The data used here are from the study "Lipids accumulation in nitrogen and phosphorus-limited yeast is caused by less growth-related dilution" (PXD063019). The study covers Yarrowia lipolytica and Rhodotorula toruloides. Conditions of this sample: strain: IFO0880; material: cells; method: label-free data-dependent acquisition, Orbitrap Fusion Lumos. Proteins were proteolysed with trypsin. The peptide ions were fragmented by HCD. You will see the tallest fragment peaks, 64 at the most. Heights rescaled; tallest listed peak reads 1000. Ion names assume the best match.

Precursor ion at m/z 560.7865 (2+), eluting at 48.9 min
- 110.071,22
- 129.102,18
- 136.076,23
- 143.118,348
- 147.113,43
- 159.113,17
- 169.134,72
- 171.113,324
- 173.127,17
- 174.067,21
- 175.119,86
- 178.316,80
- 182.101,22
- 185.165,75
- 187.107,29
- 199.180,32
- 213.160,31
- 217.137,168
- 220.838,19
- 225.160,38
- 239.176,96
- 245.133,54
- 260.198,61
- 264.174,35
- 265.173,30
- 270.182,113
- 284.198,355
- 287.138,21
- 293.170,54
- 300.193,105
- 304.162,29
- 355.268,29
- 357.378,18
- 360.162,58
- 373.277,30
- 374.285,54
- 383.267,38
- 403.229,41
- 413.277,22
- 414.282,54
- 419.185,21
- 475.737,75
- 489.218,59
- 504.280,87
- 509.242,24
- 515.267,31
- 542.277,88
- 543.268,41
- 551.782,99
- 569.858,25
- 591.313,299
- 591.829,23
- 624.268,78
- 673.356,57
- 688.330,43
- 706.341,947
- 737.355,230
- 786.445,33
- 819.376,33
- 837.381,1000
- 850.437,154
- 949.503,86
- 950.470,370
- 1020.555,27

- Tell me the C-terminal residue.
  Arginine [R].

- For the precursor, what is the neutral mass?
  It comes to 1119.558 Da, via (m/z − 1.00728) × 2.

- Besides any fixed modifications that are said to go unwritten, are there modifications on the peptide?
  None.

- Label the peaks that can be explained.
  175.119	y1
304.162	y2
403.229	y3
504.280	y4
591.313	y5
706.341	y6
837.381	y7
950.470	y8
475.737	y8^2
171.113	b2
284.198	b3
287.138	y2-NH3
688.330	y6-H2O
819.376	y7-H2O
143.118	a2
551.782	precursor-H2O^2
217.137	internal-LM-CO
245.133	internal-LM
360.162	internal-LMD

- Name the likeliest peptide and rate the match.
  GLLMDSTVER
P(correct): 0.99

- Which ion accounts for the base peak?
  m/z 837.381 is y7: the last 7 residues (MDSTVER), charge 1+.